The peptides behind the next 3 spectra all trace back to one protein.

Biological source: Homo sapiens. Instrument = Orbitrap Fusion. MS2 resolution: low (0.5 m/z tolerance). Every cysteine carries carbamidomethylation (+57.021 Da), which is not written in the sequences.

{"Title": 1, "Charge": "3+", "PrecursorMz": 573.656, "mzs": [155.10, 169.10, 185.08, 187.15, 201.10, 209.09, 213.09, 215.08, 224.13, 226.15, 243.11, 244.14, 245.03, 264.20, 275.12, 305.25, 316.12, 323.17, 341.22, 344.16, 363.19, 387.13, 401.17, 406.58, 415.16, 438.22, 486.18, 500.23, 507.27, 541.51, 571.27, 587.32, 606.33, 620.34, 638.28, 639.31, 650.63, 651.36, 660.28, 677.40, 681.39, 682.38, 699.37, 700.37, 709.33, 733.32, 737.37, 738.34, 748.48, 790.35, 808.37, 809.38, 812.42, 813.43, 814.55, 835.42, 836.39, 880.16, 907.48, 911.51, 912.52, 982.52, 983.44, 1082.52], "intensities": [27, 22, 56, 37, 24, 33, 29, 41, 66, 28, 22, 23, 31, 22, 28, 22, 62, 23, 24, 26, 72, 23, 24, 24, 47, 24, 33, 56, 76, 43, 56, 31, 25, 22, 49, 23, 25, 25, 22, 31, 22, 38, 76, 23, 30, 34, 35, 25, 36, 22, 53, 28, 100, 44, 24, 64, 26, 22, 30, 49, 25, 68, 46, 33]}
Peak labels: y1 +K[Label:13C(6)15N(2)] 155.10; y2 +A 226.15; y3 +H 363.19; y4 +H 500.23; y5 +A 571.27; y6 +Q 699.37; y7 +L 812.42; y8 +V 911.51; y9 +A 982.52; y10(2+) +V 541.51; y14(2+) 748.48; b2 +SK[Label:13C(6)15N(2)] 224.13; b3 +V 323.17; b4 +D 438.22; b6 +EA 638.28; b7 +V 737.37; b8 +A 808.37; b9 +V 907.48; y6-H2O 681.39; b3-H2O 305.25; b6-H2O 620.34; b8-H2O 790.35; b6+i 639.31; y6+i 700.37; b8+i 809.38; y7+i 813.43; y8+i 912.52; y9+i 983.44
Suggested sequence: SK[Label:13C(6)15N(2)]VDEAVAVLQAHHAK[Label:13C(6)15N(2)]
Certainty: almost certain, 99%
Lower-ranked matches: none

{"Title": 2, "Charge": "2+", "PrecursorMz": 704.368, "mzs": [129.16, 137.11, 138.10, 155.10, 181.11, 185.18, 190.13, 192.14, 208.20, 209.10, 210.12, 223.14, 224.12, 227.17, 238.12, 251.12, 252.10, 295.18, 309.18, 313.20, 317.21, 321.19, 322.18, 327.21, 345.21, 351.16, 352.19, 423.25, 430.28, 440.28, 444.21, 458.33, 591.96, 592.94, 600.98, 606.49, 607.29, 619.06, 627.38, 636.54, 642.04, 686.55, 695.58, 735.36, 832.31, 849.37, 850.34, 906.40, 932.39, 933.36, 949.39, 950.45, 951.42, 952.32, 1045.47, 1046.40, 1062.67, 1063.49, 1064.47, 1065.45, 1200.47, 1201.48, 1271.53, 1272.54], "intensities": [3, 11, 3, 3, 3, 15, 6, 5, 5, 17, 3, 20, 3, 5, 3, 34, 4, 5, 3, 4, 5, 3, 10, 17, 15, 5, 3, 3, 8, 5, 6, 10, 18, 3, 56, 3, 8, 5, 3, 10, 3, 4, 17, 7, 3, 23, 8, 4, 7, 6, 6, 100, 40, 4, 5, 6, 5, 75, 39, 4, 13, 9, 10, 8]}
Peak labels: y1 +R[Label:13C(6)15N(4)] 185.18; y2 +Q 313.20; y3 +M 444.21; y4 +Y 607.29; y5 +Q 735.36; y6 +N 849.37; y7 +T 950.45; y8 +L 1063.49; y9 +H 1200.47; y9(2+) 600.98; y10 +A 1271.53; y10(2+) 636.54; b2 +K[Label:13C(6)15N(2)]A 208.20; b3 +H 345.21; b4 +L 458.33; y2-H2O 295.18; y6-NH3 832.31; y7-H2O 932.39; y8-H2O 1045.47; y8-NH3 1046.40; y9-H2O(2+) 591.96; b2-H2O 190.13; b3-H2O 327.21; b4-H2O 440.28; a3 317.21; a4 430.28; precursor-H2O(2+) 695.58; y6+i 850.34; y7+i 951.42; y8+i 1064.47; y9+i 1201.48; y10+i 1272.54
Suggested sequence: K[Label:13C(6)15N(2)]AHLTNQYMQR[Label:13C(6)15N(4)]
Certainty: almost certain, 99%
Lower-ranked matches: none

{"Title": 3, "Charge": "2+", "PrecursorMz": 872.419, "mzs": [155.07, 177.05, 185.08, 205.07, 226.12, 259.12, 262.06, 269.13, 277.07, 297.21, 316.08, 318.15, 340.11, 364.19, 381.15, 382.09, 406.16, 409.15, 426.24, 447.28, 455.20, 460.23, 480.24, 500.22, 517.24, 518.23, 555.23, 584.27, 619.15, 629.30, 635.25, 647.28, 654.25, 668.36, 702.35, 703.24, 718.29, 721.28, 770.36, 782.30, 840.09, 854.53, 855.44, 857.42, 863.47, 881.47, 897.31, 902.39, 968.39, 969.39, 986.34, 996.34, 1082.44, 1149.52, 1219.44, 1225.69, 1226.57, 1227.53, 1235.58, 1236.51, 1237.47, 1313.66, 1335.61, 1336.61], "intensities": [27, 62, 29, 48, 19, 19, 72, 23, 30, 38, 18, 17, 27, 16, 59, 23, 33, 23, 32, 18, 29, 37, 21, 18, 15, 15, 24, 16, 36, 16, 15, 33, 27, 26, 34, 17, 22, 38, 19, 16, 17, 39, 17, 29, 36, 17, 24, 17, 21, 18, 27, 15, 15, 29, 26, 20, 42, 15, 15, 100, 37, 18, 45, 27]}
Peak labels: y1 +K[Label:13C(6)15N(2)] 155.07; y2 +N 269.13; y3 +A 340.11; y4 +D 455.20; y5 +E 584.27; y6 +H 721.28; y7 +K[Label:13C(6)15N(2)] 857.42; y8 +E 986.34; y9 +Y 1149.52; y10 +S 1236.51; y10(2+) 619.15; y11 +V 1335.61; y11(2+) 668.36; y13(2+) +GF 770.36; b2 +GF 205.07; b3 +G 262.06; b4 +F 409.15; a2 177.05; a4 381.15; a5 480.24; precursor-H2O(2+) 863.47; y10+i 1237.47; y11+i 1336.61
Suggested sequence: GFGFVSYEK[Label:13C(6)15N(2)]HEDANK[Label:13C(6)15N(2)]
Certainty: almost certain, 99%
Lower-ranked matches: none

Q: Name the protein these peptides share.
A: Polyadenylate-binding protein 4 (PABPC4, Q13310).

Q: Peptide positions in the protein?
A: GFGFVSYEKHEDANK (232-246), KAHLTNQYMQR (375-385), SKVDEAVAVLQAHHAK (614-629).

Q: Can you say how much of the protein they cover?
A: 42 of the 644 residues, or 7%.